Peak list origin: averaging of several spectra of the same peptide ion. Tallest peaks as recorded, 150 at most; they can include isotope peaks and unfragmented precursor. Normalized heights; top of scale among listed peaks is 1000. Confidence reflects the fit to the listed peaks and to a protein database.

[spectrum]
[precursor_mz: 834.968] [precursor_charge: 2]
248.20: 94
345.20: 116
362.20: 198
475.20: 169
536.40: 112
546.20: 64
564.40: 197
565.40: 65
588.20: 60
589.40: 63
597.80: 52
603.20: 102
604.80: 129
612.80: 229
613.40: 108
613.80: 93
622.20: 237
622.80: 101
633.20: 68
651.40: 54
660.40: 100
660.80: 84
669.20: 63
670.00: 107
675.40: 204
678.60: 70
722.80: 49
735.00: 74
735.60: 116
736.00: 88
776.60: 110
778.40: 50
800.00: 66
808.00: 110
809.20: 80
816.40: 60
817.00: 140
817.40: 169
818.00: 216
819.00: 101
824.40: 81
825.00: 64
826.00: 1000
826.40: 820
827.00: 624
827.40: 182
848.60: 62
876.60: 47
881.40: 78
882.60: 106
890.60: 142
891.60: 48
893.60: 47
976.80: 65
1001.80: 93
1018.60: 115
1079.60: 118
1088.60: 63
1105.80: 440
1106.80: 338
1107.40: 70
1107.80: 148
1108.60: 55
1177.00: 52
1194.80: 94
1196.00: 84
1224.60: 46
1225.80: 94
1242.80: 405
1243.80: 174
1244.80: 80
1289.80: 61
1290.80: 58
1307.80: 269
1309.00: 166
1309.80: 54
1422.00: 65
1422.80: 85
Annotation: 826.00 parent-H2O 2+, 1105.80 y(10), 1242.80 y(11), 1106.80 y(10) M+1, 1307.80 b(12), 622.20 y(11) 2+, 675.40 y(6), 362.20 y(3), 564.40 b(5), 1243.80 y(11) M+1, 475.20 y(4), 1309.00 b(12) M+1, 890.60 y(8), 345.20 y(3)-NH3, 1018.60 y(9), 536.40 a(5), 776.60 y(7), 248.20 y(2), 1194.80 b(11), 1196.00 b(11) M+1, 735.00 y(13) 2+, 678.60 y(12) 2+, 1422.00 b(13), 565.40 b(5) M+1, 546.20 b(5)-H2O, 1088.60 y(10)-NH3, 1289.80 b(12)-H2O, 651.40 b(6), 891.60 y(8) M+1, 876.60 b(8)-NH3, 893.60 b(8), 1224.60 y(11)-H2O
Call: VTLLHSQNTSLINTK (confidence 99%)
Modified residues: none | Molecular formula: C72H125N21O24

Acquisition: Derived from Danio rerio. Peptides were fragmented with CID. Fragment masses are of low resolution, good to about 0.5 m/z.